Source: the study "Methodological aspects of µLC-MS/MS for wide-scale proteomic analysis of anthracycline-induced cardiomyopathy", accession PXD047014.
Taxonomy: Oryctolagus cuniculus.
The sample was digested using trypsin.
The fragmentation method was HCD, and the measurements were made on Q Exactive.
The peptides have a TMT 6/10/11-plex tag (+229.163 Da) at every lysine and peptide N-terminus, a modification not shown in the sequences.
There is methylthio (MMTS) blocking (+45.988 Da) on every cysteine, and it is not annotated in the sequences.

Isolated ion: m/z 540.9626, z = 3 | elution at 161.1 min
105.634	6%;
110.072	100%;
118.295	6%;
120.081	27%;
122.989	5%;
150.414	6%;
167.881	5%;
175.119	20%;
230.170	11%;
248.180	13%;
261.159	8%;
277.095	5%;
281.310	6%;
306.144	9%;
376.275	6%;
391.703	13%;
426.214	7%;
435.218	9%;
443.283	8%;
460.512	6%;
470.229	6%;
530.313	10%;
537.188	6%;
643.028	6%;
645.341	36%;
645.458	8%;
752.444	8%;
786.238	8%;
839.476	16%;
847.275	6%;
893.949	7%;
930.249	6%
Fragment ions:
m/z 175.119: y1
m/z 752.444: y6
m/z 839.476: y7
m/z 443.283: b3
m/z 530.313: b4
m/z 645.341: b5
m/z 391.703: b6++
m/z 435.218: b7++
m/z 426.214: b7-H2O++
m/z 261.159: internal-FL
m/z 306.144: internal-SAF
m/z 110.072: immonium H
m/z 120.081: immonium F
m/z 230.170: whole tag
Peptide candidates:
- GGVSDHSAFLFVR | very high
PTMs: only the fixed ones | Chemical formula: C71[13C]4H114N19[15N]O20 | Monoisotopic mass: 1619.8623 Da | Intensity explained: 71% | Species: Oryctolagus cuniculus | Order not fixed by the main ion series: G1-V3, A8-V12